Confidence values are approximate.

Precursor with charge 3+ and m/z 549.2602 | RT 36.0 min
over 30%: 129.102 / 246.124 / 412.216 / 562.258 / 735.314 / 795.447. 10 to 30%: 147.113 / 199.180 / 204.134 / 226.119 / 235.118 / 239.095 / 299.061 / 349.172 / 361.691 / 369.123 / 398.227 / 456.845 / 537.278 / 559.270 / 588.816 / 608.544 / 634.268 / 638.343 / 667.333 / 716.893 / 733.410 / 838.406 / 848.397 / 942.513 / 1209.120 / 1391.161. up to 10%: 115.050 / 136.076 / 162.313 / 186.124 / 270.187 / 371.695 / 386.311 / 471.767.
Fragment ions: 147.11 is y1 | 204.13 is y2 | 634.27 is y6 | 735.31 is y7 | 848.40 is y8 | 667.33 is b5 | 129.10 is y1-H2O | 186.12 is y2-H2O | 246.12 is a2
Peptide call: SWKQHMLTAEDDGK (good)
Modified residues: none | Chemical formula: C70H108N20O24S | Monoisotopic mass: 1644.7566 Da | Share of listed intensity explained: 32% | Backbone bonds with an ion: 6 of 13 | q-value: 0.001 | Protein match: Up-regulated in Daf-2 domain-containing protein (pud-1.2, G5EET8) | Taxon: Caenorhabditis elegans | Measured neutral mass: 1644.759 Da | Residues the ladder does not order: S1-H5, A9-D12

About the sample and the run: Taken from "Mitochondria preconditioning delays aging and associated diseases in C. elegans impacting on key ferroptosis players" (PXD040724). Organism of origin: Caenorhabditis elegans. Experimental condition: material: whole worms; extract: tryptic digest of worm lysate. Peptides were generated by digestion with trypsin. Source instrument: Q Exactive.